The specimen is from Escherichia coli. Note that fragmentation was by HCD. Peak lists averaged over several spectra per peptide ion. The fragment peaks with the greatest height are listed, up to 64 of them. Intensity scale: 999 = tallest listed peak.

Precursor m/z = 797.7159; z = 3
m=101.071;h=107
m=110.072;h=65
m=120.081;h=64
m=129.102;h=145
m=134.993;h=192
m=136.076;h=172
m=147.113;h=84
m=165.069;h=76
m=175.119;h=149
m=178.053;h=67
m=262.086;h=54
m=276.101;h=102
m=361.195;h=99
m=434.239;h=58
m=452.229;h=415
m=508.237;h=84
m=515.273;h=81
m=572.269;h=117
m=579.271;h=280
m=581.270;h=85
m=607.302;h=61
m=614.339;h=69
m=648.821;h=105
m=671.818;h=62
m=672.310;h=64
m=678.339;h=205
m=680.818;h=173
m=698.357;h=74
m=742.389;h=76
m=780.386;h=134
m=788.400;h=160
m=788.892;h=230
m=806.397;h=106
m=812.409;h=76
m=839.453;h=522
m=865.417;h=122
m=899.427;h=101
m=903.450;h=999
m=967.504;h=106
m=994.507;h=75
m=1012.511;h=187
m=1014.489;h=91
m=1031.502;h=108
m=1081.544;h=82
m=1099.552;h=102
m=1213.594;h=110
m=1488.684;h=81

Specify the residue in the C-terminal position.
Arginine, R.

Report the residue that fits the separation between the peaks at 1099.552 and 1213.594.
The residue mass of asparagine (N) is 114.043, which matches the gap of 114.042.

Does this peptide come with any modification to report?
Yes. On the peptide: oxidation on M13 and oxidation on M19.

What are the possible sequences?
AGLGYVHNSLSNM(+15.99)QPQVAM(+15.99)WR, 98%

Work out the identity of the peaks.
  101.07 a2+
  110.07 imm H
  136.08 imm Y
  175.12 y1+
  262.09 int(NM(+15.99))
  276.10 int(M(+15.99)Q)
  361.20 y2+
  452.23 y7++
  508.24 y3+
  515.27 y4-CH4SO+
  579.27 y4+
  581.27 y9-NH3++
  607.30 b12++
  614.34 y5-CH4SO+
  671.82 b13-H2O++
  672.31 b13-NH3++
  678.34 y5+
  680.82 b13++
  698.36 b7+
  742.39 y6-CH4SO+
  806.40 y6+
  812.41 b8+
  839.45 y7-CH4SO+
  899.43 b9+
  903.45 y7+
  967.50 y8-CH4SO+
  994.51 b10-H2O+
  1012.51 b10+
  1014.49 y8-NH3+
  1031.50 y8+
  1081.54 b11-H2O+
  1099.55 b11+
  1213.59 b12+
  1488.68 b14+